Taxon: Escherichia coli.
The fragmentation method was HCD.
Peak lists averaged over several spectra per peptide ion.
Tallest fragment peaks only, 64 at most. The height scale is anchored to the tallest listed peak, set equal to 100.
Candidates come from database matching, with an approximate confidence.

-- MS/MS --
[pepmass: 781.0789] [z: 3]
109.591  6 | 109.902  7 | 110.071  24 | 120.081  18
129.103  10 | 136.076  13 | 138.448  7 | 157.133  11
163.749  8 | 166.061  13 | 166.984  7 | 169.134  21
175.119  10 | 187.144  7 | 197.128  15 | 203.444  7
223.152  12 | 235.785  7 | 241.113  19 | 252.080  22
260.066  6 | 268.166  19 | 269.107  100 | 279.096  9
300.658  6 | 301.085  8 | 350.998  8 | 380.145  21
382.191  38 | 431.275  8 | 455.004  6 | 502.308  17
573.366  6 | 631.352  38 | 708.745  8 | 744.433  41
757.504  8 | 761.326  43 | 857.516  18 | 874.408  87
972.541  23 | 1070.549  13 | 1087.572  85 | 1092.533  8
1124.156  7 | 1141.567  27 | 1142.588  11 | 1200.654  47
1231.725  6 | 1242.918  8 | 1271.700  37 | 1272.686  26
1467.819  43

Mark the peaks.
175.119 is y1, 431.275 is y3, 502.308 is y4, 631.352 is y5, 744.433 is y6, 857.516 is y7, 972.541 is y8, 1087.572 is y9, 1200.654 is y10, 1271.700 is y11, 1467.819 is y13, 269.107 is b2, 382.191 is b3, 761.326 is b6, 874.408 is b7, 1070.549 is b9, 1141.567 is b10, 241.113 is a2, 169.134 is internal PV-CO, 197.128 is internal PV, 268.166 is internal PVA, 279.096 is internal YD, 380.145 is internal TYD, 110.071 is immonium H, 136.076 is immonium Y, 1142.588 is b10 iso1, 1272.686 is y11 iso1

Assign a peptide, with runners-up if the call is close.
MHITYDLPVAIDDIIEAKQR (firm, 99%)

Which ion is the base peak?
At m/z 269.107: b2, corresponding to the first 2 residues (MH), charge 1+.